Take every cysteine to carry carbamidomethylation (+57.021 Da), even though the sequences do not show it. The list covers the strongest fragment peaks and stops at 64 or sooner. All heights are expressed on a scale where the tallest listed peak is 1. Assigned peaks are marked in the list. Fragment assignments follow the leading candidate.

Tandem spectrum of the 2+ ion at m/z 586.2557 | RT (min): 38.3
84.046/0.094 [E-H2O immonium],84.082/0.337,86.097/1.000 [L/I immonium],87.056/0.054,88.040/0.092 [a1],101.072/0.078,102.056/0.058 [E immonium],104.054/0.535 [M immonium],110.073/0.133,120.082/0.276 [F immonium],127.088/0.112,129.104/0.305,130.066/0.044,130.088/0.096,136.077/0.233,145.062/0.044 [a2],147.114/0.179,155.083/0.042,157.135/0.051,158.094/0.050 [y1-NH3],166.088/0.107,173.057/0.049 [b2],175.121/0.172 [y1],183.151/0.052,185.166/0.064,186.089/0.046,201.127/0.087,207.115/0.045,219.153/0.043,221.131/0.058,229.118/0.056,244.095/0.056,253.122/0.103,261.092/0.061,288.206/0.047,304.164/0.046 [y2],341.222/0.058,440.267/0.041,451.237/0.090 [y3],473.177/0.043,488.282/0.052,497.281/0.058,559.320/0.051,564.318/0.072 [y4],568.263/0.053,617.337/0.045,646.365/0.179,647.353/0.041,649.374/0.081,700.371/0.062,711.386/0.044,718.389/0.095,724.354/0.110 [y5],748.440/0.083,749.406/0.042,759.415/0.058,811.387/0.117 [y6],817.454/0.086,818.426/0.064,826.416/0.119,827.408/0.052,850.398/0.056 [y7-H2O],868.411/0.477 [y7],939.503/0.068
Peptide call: DGMGSCLFER [99%]
Mods: only the fixed ones | Molecular formula: C47H74N14O17S2 | Theoretical neutral mass: 1170.4798 Da | Error: +14.6 ppm | Bond coverage: 8 of 9 | Precursor neutral mass: 1170.497 Da | Stretches of unproven order: D1-G2

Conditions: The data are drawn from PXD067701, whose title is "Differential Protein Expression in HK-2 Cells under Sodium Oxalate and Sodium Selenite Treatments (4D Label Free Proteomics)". Material from Homo sapiens was analysed. The sample: strain: HK-2; material: cells; treatment: sodium oxalate. Digestion of the proteins employed trypsin. Instrument used: Q Exactive. Fragmentation used: HCD.